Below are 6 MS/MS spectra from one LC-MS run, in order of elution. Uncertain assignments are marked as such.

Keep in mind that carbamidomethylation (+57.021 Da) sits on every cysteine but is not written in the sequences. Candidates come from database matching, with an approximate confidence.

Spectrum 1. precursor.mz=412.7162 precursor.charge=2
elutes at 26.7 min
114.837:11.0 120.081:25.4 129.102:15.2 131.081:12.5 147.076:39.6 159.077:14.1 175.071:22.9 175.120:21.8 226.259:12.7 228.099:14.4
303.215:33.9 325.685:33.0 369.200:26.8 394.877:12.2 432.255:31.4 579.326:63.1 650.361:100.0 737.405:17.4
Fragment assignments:
- 175.12: y1 +R
- 579.33: y4 +YLQ
- 650.36: y5 +A
- 325.69: y5++
- 737.41: y6 +S
- 369.20: y6++
- 175.07: b2 +SS
- 228.10: b3-H2O
- 147.08: a2
- 131.08: internal SA-CO
- 159.08: internal SA
Peptide: SSAYLQR
Match probability: 95%
Other candidates: -
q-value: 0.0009
Species: Saccharomyces cerevisiae

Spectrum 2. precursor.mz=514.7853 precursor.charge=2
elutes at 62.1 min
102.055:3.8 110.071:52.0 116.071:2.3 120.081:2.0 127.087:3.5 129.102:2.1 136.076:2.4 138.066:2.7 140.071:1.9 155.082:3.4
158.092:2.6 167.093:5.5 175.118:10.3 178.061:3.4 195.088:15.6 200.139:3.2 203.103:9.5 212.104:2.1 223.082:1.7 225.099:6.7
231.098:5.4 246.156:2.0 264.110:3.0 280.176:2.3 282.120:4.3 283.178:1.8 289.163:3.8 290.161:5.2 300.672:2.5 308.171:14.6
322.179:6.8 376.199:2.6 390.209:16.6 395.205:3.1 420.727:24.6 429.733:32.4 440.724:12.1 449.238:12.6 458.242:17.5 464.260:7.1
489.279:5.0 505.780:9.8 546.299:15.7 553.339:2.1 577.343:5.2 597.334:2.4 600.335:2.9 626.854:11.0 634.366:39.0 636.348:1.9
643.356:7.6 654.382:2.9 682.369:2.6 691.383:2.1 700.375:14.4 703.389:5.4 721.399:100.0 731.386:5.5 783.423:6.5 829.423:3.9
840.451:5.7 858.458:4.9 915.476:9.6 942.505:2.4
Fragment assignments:
- 175.12: y1 +R
- 246.16: y2 +A
- 464.26: y4 +AF
- 577.34: y5 +L
- 634.37: y6 +G
- 721.40: y7 +S
- 858.46: y8 +H
- 429.73: y8++
- 915.48: y9 +G
- 458.24: y9++
- 308.17: b3 +IGH
- 395.21: b4 +S
- 636.35: b7 +GLA
- 158.09: y1-NH3
- 376.20: y3-NH3
- 703.39: y7-H2O
- 840.45: y8-H2O
- 420.73: y8-H2O++
- 449.24: y9-H2O++
- 290.16: b3-H2O
- 280.18: a3
- 505.78: precursor-H2O++
- 167.09: internal GH-CO
- 195.09: internal GH
- 225.10: internal HS
- 264.11: internal GHS-H2O
- 282.12: internal GHS
- 110.07: immonium H
- 120.08: immonium F
Peptide: IGHSGLAFAR
Match probability: 99%
Other candidates: -
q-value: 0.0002
Species: Saccharomyces cerevisiae

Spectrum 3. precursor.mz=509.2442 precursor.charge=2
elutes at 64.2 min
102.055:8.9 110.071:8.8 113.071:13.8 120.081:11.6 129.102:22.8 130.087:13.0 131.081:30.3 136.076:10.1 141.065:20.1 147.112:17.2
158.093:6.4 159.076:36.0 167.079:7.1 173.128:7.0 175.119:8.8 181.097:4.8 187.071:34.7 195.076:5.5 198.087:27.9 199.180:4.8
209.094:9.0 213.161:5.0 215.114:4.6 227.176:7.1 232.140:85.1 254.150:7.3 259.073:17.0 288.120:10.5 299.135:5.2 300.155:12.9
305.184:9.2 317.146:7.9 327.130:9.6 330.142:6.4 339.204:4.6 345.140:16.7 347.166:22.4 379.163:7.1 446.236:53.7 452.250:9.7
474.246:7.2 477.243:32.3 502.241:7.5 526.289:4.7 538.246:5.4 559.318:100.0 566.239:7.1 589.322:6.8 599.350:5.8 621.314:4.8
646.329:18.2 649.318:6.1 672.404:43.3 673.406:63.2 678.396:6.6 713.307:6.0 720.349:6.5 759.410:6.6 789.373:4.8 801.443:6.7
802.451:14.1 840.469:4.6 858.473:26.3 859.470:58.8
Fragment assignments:
- 147.11: y1 +K
- 305.18: y3 +AS
- 452.25: y4 +F
- 646.33: y6 +GH
- 759.41: y7 +L
- 259.07: b2 +[Gln->pyro-Glu]-QM[Oxidation]
- 566.24: b5 +LGH
- 713.31: b6 +F
- 129.10: y1-H2O
- 130.09: y1-NH3
- 195.08: b2-CH4SO
- 502.24: b5-CH4SO
- 720.35: b7-CH4SO
- 538.25: a5
- 477.24: precursor-CH4SO++
- 110.07: immonium H
- 120.08: immonium F
Peptide: [Gln->pyro-Glu]-QM[Oxidation]LGHFASK
Match probability: 90%
Other candidates: -
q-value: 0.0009
Species: Saccharomyces cerevisiae

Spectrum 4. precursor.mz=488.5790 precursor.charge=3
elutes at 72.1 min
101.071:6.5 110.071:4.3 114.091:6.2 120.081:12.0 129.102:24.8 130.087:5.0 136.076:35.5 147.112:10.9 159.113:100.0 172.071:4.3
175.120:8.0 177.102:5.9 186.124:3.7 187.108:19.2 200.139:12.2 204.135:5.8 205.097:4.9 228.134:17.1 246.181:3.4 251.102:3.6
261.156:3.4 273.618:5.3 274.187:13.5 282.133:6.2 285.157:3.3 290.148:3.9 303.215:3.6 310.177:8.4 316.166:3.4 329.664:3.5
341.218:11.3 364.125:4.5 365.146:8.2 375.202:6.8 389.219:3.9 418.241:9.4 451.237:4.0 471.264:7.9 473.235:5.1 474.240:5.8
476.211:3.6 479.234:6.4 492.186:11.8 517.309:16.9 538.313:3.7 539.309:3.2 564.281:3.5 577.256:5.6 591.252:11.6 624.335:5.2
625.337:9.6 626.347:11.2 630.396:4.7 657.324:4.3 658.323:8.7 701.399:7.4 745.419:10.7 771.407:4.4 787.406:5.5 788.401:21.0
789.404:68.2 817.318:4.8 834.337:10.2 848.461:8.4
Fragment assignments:
- 147.11: y1 +K
- 303.22: y2 +R
- 418.24: y3 +D
- 517.31: y4 +V
- 630.40: y5 +L
- 745.42: y6 +D
- 364.13: b3 +[Gln->pyro-Glu]-QDH
- 492.19: b4 +Q
- 591.25: b5 +V
- 834.34: b7 +QD
- 129.10: y1-H2O
- 130.09: y1-NH3
- 817.32: b7-NH3
- 101.07: immonium Q
- 110.07: immonium H
Peptide: [Gln->pyro-Glu]-QDHQVQDLVDRK
Match probability: 99%
Other candidates: -
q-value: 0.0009
Species: Saccharomyces cerevisiae

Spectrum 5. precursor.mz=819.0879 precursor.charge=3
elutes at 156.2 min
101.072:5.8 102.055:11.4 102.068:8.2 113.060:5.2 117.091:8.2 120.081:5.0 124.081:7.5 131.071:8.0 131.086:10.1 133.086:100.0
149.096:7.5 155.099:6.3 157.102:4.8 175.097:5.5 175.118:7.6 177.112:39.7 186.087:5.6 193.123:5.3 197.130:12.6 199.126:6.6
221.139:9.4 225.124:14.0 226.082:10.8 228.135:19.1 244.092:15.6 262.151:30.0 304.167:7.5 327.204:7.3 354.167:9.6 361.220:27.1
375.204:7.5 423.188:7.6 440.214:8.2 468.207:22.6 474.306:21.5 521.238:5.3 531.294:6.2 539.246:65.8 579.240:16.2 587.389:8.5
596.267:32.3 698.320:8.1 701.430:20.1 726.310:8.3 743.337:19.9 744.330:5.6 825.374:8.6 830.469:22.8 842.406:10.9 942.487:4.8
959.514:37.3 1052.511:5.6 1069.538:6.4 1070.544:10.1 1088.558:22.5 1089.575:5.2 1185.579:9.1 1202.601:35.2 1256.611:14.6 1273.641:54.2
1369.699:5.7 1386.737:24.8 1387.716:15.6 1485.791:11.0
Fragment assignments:
- 175.12: y1 +R
- 262.15: y2 +S
- 361.22: y3 +V
- 474.31: y4 +L
- 587.39: y5 +L
- 701.43: y6 +N
- 830.47: y7 +E
- 959.51: y8 +E
- 1088.56: y9 +E
- 1202.60: y10 +N
- 1273.64: y11 +A
- 1386.74: y12 +I
- 1485.79: y13 +V
- 225.12: b2 +[Gln->pyro-Glu]-QL
- 354.17: b3 +E
- 468.21: b4 +N
- 539.25: b5 +A
- 596.27: b6 +G
- 743.34: b7 +F
- 842.41: b8 +V
- 1069.54: b10 +QV
- 942.49: y8-NH3
- 1070.54: y9-H2O
- 1185.58: y10-NH3
- 1256.61: y11-NH3
- 1369.70: y12-NH3
- 521.24: b5-H2O
- 579.24: b6-NH3
- 726.31: b7-NH3
- 825.37: b8-NH3
- 1052.51: b10-NH3
- 197.13: a2
- 440.21: a4
- 186.09: internal NA
- 226.08: internal EN-H2O
- 228.14: internal VQ
- 244.09: internal EN
- 304.17: internal GFV
- 327.20: internal VQV
- 375.20: internal FVQ
- 101.07: immonium Q
- 102.06: immonium E
- 120.08: immonium F
Peptide: [Gln->pyro-Glu]-QLENAGFVQVIANEEENLLVSR
Match probability: 99%
Other candidates: -
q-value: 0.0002
Species: Saccharomyces cerevisiae

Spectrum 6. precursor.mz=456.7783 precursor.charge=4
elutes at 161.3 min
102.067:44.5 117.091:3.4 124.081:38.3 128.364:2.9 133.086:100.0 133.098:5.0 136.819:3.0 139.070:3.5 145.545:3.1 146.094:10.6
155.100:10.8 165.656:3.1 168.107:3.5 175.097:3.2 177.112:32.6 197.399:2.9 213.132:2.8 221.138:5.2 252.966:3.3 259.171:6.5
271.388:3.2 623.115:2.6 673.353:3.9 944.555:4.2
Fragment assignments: no ion series assigned
Peptide: no confident match

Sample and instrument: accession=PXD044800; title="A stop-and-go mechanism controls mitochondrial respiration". The sample originates from Saccharomyces cerevisiae. The sample: material: mitochondria. For digestion, trypsin was used. Instrument used: Orbitrap Exploris 480.